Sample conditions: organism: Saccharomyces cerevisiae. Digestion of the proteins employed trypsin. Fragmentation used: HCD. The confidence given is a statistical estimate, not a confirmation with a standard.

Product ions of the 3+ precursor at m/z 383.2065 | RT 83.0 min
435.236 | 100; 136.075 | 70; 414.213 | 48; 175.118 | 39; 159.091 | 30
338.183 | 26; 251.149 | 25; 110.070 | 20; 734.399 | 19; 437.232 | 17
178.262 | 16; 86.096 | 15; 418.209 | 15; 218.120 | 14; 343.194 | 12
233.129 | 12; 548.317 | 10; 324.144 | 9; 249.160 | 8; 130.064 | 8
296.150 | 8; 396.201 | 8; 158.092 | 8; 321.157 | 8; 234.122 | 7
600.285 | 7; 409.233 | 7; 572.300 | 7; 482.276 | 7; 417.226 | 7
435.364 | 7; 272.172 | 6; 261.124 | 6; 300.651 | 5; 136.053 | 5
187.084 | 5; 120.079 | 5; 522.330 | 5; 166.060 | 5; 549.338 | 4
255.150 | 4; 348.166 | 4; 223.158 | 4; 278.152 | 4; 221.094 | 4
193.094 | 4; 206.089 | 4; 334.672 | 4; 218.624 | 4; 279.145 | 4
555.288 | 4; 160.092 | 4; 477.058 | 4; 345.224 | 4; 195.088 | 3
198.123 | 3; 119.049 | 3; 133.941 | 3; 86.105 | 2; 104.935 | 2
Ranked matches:
- YLHWIPYR, 99%
Modifications: none
Formula: C58H78N14O11
Calculated monoisotopic mass: 1146.5974 Da
Precursor mass error: +0.2 ppm
Share of listed intensity explained: 77%
Bonds covered: 5 of 7
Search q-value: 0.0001
Measured neutral mass: 1146.598 Da
Marked peaks: 86.096 (imm. L/I); 110.070 (imm. H); 136.075 (imm. Y); 158.092 (y1-NH3); 159.091 (imm. W); 160.092 (imm. W iso1); 175.118 (y1); 218.120 (y3 2+); 218.624 (y3 2+ iso1); 233.129 (int. PY-CO); 249.160 (a2); 251.149 (int. LH); 261.124 (int. PY); 296.150 (int. HW-CO); 300.651 (b4 2+); 321.157 (y2-NH3); 324.144 (int. HW); 338.183 (y2); 396.201 (b3-H2O); 414.213 (b3); 417.226 (y3-H2O); 418.209 (y3-NH3); 435.236 (y3); 437.232 (int. LHW); 548.317 (y4); 572.300 (a4); 600.285 (b4); 734.399 (y5)